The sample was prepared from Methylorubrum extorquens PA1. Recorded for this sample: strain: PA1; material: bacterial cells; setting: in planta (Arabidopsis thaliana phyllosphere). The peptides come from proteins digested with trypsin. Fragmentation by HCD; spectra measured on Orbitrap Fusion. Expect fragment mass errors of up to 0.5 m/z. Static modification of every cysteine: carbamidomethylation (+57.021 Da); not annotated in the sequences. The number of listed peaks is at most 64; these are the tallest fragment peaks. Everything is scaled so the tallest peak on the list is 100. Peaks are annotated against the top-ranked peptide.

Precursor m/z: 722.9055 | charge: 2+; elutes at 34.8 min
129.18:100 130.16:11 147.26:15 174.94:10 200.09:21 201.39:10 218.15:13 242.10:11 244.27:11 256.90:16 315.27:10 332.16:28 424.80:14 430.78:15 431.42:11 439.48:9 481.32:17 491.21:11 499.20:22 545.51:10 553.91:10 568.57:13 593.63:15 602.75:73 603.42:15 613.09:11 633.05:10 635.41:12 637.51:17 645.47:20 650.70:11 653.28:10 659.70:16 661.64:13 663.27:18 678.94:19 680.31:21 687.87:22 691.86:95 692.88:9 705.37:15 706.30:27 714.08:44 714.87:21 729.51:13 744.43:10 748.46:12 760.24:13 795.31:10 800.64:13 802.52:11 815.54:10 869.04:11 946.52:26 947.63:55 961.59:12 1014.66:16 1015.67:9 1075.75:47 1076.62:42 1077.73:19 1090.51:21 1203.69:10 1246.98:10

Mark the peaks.
  147.26 y1+
  218.15 y2+
  332.16 y3+
  431.42 y4+
  645.47 y6+
  744.43 y7+
  946.52 y9+
  1075.75 y10+
  1203.69 y11+
  602.75 y11++
  129.18 b2+
  242.10 b3+
  499.20 b5+
  800.64 b8+
  1014.66 b10+
  315.27 y3-NH3+
  481.32 b5-H2O+
  714.08 parent-H2O++
  1015.67 b10+ isotope

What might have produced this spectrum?
#1 AGIKESDVTLVNAK (99%)

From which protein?
ABC transporter substrate-binding protein (KEC54_21045, A0AAX3WDF0), residues 158 to 171 (not unique: other genes encoding it, 2).

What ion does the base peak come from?
The identity of the m/z 129.18 peak is b2+: the first 2 residues (AG), charge 1+.

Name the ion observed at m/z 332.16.
m/z 332.16 = y3+; the last 3 residues (NAK), charge 1+.